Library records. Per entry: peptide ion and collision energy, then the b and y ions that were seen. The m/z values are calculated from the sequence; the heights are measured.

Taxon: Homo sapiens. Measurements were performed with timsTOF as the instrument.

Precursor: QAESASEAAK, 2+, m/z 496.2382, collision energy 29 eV
(289.187, 14) = y3
(329.146, 49) = b3
(418.230, 54) = y4
(487.215, 34) = b5
(505.262, 100) = y5
(576.299, 73) = y6
(663.331, 59) = y7
(792.373, 19) = y8
(845.364, 28) = b9
(863.411, 49) = y9

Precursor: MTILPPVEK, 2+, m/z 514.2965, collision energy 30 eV
(276.155, 83) = y2
(472.277, 47) = y4
(569.329, 100) = y5
(682.413, 32) = y6
(795.497, 41) = y7
(881.480, 29) = b8
(896.545, 30) = y8

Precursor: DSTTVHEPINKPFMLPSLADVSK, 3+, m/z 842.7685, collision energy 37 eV
(504.230, 80) = b5
(641.289, 67) = b6
(652.850, 77) = y12(2+)
(770.332, 71) = b7
(867.384, 48) = b8
(980.468, 99) = b9
(1012.038, 100) = y18(2+)
(1060.571, 87) = y10
(1094.511, 72) = b10

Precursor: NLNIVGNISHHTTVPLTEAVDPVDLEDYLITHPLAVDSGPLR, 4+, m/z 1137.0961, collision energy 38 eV
(455.261, 84) = b4
(529.309, 100) = y5
(750.900, 74) = b14(2+)
(906.492, 98) = b17(2+)
(1006.532, 70) = b19(2+)
(1024.579, 49) = y10
(1113.579, 89) = b21(2+)
(1160.613, 47) = y21(2+)
(1161.637, 72) = y11
(1218.126, 55) = y22(2+)

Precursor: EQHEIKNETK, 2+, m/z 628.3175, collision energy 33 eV
(248.160, 71) = y2
(619.341, 84) = y5
(637.294, 37) = b5
(732.425, 37) = y6
(861.468, 40) = y7
(879.432, 59) = b7
(998.527, 100) = y8
(1008.474, 43) = b8

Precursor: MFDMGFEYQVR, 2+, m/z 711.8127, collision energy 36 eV
(279.116, 45) = b2
(394.143, 88) = b3
(402.246, 78) = y3
(694.352, 31) = y5
(729.273, 100) = b6
(841.420, 58) = y6
(898.442, 75) = y7
(1144.509, 92) = y9

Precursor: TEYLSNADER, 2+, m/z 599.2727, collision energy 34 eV
(231.098, 31) = b2
(304.162, 41) = y2
(394.161, 32) = b3
(419.188, 26) = y3
(490.226, 18) = y4
(604.269, 47) = y5
(691.301, 100) = y6
(708.320, 21) = b6
(804.385, 39) = y7
(967.448, 54) = y8
(1096.491, 16) = y9

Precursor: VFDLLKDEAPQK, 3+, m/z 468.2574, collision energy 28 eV
(362.171, 100) = b3
(372.224, 80) = y3
(416.234, 39) = b7(2+)
(443.261, 63) = y4
(464.759, 80) = y8(2+)
(521.301, 81) = y9(2+)
(578.814, 97) = y10(2+)
(652.348, 50) = y11(2+)
(687.331, 54) = y6
(815.426, 30) = y7
(928.510, 39) = y8
(1041.594, 28) = y9

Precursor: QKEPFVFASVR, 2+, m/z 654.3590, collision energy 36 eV
(361.219, 17) = y3
(386.203, 40) = b3
(432.257, 36) = y4
(579.325, 47) = y5
(678.393, 41) = y6
(825.462, 24) = y7
(922.515, 100) = y8
(1051.557, 22) = y9

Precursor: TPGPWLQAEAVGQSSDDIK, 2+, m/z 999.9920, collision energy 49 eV
(375.224, 88) = y3
(539.261, 72) = b5
(577.283, 37) = y5
(664.315, 100) = y6
(792.373, 52) = y7
(849.395, 51) = y8
(1219.580, 35) = y12
(1347.639, 56) = y13